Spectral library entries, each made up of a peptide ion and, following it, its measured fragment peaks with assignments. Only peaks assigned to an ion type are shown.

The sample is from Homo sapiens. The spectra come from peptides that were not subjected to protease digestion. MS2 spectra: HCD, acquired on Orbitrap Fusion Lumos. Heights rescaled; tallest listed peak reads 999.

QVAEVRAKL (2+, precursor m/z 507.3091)
200.140=280 [a(2)]  201.087=70 [int(AE)]  210.124=96 [b(2)-18]  211.108=34 [b(2)-17]  228.134=90 [b(2)]  282.145=52 [b(3)-17]  356.241=47 [int(RAK)]  393.746=88 [y(7)(2+)]  411.187=43 [b(4)-17]  432.757=110 [b(8)-18(2+)]
441.762=57 [b(8)(2+)]  455.309=90 [int(VRAK)]  487.336=77 [y(4)]  498.304=999 [precursor-18(2+)]  586.404=201 [y(5)]  666.358=34 [b(6)-17]  715.447=160 [y(6)]  737.396=40 [b(7)-17]  786.484=842 [y(7)]  865.491=70 [b(8)-17]
885.553=69 [y(8)]
Certainty: 0.99

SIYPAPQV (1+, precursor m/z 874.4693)
136.076=92 [immonium Y]  141.102=33 [int(PA-28)]  169.097=49 [int(PA)]  173.128=42 [a(2)]  198.124=41 [int(PQ-28)]  201.123=74 [b(2)]  226.118=365 [int(PQ)]  228.134=44 [y(2)-18]  233.129=21 [int(YP-28)]  246.145=54 [y(2)]
261.123=45 [int(YP)]  325.187=22 [y(3)-18]  332.160=66 [int(YPA)]  343.197=999 [y(3)]  364.187=51 [b(3)]  394.208=39 [int(PAPQ)]  414.235=65 [y(4)]  461.242=46 [b(4)]  511.287=160 [y(5)]  674.350=56 [y(6)]
Certainty: 0.99